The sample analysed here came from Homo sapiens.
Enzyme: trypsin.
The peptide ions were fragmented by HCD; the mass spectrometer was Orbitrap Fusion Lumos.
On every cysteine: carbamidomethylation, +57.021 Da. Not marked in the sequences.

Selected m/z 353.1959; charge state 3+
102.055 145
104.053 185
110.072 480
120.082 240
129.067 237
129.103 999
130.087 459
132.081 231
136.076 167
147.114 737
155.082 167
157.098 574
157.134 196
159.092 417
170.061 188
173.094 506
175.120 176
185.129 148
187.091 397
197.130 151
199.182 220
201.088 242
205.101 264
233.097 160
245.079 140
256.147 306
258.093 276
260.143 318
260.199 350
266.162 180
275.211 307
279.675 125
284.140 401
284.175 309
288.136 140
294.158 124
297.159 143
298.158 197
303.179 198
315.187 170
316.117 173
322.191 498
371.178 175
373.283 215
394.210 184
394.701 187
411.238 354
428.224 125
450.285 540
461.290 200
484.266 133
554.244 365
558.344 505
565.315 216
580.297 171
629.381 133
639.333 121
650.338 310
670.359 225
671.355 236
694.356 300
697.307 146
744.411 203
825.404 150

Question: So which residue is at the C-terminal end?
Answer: Lysine (K).

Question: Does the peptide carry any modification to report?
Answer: No.

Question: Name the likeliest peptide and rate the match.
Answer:
  LAEDAPWKK, probability 0.99

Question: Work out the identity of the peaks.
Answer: imm. E 102.055; y1-H2O 129.103; y1-NH3 130.087; y1 147.114; a2 157.134; imm. W 159.092; b2 185.129; y2 275.211; y4^2 279.675; int. AED 316.117; y7-H2O^2 428.224; y3 461.290; y4 558.344; y5 629.381; y6 744.411

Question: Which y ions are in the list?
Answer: y1, y2, y3, y4, y5 and y6.

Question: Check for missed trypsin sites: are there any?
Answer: 1 missed: after K8.

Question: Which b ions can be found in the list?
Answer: b2.